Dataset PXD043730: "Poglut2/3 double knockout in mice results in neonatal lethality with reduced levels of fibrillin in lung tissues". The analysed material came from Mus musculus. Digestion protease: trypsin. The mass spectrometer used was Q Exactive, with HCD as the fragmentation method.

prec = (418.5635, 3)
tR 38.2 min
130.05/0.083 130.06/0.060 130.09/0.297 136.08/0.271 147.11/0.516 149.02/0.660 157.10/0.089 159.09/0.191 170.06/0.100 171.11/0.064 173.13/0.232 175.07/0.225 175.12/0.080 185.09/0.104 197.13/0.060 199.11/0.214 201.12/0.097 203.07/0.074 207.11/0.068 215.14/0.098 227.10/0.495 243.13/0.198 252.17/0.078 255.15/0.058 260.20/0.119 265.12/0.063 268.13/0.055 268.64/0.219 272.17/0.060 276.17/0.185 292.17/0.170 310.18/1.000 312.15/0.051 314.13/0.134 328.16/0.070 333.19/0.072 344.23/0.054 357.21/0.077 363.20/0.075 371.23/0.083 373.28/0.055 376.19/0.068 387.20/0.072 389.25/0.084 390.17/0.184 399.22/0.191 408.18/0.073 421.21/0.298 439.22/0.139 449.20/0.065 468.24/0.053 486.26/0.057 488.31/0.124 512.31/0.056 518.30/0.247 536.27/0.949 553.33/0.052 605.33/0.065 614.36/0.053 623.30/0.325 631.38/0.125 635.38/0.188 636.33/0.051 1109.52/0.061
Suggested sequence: FKIEISPEYK - almost certain
Mods: none
Elemental formula: C60H92N12O17
Precursor mass error: -1.3 ppm
Intensity explained: 64%
Bond coverage: 8 of 9
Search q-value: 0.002
Residues the ladder does not order: F1-K2
Identified fragments: [(130.09, "y1-NH3"), (136.08, "imm Y"), (147.11, "y1"), (157.10, "internal SP-CO"), (173.13, "internal IS-CO"), (185.09, "internal SP"), (199.11, "internal PE-CO"), (201.12, "internal IS"), (215.14, "internal IE-CO"), (227.10, "internal PE"), (243.13, "internal IE"), (268.64, "y4++"), (276.17, "b2"), (292.17, "y2-H2O"), (310.18, "y2"), (312.15, "y5++"), (314.13, "internal SPE"), (389.25, "b3"), (390.17, "internal PEY"), (421.21, "y3-H2O"), (439.22, "y3"), (518.30, "b4"), (536.27, "y4"), (614.36, "b5-NH3"), (623.30, "y5"), (631.38, "b5")]